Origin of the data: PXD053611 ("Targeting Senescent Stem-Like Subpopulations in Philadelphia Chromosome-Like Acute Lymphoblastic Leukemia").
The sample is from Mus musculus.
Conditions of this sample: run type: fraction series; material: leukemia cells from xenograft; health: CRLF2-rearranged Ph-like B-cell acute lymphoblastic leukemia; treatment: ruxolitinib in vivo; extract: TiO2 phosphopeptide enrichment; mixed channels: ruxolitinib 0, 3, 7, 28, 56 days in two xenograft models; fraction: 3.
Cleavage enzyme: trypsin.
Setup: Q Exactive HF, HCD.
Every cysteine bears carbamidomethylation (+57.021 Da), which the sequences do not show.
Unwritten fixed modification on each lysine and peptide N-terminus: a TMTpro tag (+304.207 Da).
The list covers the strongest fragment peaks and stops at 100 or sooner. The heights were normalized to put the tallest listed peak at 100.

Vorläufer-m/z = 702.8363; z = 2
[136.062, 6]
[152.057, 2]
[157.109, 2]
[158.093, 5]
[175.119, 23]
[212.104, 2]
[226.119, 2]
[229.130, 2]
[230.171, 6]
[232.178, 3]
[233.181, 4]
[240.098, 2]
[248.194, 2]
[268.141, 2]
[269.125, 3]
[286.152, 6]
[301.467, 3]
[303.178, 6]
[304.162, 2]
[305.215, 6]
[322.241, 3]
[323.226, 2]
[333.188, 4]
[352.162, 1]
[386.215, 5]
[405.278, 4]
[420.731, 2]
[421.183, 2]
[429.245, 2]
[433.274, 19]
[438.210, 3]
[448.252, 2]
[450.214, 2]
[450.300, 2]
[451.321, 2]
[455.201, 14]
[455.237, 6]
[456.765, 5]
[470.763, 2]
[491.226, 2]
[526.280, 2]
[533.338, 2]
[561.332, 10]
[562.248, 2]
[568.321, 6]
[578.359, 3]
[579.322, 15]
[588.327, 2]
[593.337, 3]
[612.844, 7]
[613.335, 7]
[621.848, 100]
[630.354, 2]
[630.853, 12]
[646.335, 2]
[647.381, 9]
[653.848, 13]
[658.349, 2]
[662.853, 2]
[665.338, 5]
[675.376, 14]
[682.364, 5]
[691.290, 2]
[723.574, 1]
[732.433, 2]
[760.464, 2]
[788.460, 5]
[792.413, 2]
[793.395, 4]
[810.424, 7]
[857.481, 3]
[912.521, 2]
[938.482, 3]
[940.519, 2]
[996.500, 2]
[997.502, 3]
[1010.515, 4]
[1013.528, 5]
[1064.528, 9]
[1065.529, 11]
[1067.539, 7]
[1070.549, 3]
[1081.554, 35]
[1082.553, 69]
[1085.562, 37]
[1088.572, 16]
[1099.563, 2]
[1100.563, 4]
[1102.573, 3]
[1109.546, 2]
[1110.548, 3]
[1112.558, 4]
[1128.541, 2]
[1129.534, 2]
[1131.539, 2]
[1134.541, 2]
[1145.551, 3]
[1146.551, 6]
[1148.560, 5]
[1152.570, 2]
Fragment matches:
157.109,y(1)-H2O+
158.093,y(1)-NH3+
175.119,y(1)+
286.152,y(2)-NH3+
303.178,y(2)+
305.215,intact tag
386.215,y(3)-CH4SO+
405.278,a(1)+
433.274,b(1)+
450.214,y(3)+
533.338,a(2)+
561.332,b(2)+
647.381,a(3)+
653.848,precursor-H3PO4++
658.349,b(3)-NH3+
675.376,b(3)+
760.464,a(4)+
788.460,b(4)+
857.481,b(5)-H3PO4+
Call: QQNIS[+79.9663]M[+15.9949]QR [99%]
PTMs: phosphorylation on S5 and oxidation on M6; Formula: C47[13C]7H95N16[15N]2O21PS; Theoretical neutral mass: 1403.6553 Da; Mass error: +2.0 ppm; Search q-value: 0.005; Order taken from the database: none